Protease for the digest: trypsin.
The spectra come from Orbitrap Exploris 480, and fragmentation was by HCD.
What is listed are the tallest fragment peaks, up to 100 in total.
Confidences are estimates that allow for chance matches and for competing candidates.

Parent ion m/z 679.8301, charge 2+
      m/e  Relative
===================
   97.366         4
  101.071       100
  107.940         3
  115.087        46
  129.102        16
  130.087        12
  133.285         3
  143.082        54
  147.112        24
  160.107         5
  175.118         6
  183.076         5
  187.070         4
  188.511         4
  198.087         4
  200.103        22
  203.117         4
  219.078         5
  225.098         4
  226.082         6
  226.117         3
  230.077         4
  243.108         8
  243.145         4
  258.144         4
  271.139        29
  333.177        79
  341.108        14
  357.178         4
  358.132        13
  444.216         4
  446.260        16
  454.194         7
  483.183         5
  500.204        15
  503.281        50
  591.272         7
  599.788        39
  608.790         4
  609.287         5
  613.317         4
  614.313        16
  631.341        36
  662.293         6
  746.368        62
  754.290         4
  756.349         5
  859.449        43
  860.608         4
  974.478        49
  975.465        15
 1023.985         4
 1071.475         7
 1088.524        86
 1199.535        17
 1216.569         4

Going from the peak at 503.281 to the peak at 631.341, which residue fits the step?
Gap: 128.060 | Match: glutamine (Q) | Residue mass: 128.059

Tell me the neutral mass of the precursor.
Evaluating 2 × (m/z − 1.00728) gives 1357.646 Da.

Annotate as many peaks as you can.
147.11  y1 +K
333.18  y3 +GE
446.26  y4 +I
503.28  y5 +G
631.34  y6 +Q
746.37  y7 +D
859.45  y8 +L
974.48  y9 +D
1088.52  y10 +N
1216.57  y11 +Q
608.79  y11++
143.08  b2 +AA
271.14  b3 +Q
500.20  b5 +ND
129.10  y1-H2O
130.09  y1-NH3
258.14  y2-H2O
614.31  y6-NH3
599.79  y11-H2O++
483.18  b5-NH3
115.09  a2
243.15  a3
187.07  GE internal
200.10  AQ internal
230.08  ND internal
243.11  QN internal
357.18  LDQ internal
101.07  Imm-Q
609.29  y11++ 13C

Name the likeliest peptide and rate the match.
AAQNDLDQGIGEK - confident